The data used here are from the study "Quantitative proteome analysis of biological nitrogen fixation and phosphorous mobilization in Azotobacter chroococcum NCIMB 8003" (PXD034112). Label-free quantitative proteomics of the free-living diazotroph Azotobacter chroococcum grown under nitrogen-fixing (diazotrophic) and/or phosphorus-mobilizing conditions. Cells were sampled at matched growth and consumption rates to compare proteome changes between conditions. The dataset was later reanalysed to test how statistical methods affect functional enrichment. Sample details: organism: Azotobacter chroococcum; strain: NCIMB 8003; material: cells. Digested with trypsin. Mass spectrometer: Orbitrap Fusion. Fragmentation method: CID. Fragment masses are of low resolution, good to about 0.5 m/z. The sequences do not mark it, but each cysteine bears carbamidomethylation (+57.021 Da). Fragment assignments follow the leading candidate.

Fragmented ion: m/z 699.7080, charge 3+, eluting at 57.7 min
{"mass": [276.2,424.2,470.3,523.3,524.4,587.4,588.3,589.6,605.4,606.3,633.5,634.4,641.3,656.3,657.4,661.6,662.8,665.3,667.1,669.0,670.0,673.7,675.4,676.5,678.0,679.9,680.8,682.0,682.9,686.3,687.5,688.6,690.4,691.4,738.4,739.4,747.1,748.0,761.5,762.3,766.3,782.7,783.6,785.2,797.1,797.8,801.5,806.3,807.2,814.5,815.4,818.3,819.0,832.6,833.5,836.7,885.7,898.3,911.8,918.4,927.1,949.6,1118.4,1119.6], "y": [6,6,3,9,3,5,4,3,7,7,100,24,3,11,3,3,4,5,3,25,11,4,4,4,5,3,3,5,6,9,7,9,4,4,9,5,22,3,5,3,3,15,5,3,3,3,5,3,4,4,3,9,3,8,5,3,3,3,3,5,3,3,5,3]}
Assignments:
  276.2 y2
  641.3 y5
  738.4 y6
  633.5 y11++
  669.0 y12++
  747.1 y14++
  782.7 y15++
  818.3 y16++
  605.4 b6
  761.5 b8
  832.6 b9
  688.6 y13-H2O++
  686.3 b7-H2O
  739.4 y6 M+1
  833.5 b9 M+1
Assignment: VYSLAAVGAPPM[+15.9949]SVPHLDTR - confident
Matched intensity: 51%
Observed mass: 2096.102 Da
Residues whose order the peaks leave open: V1-L4, V7-G8, P10-V14, H16-D18, T19-R20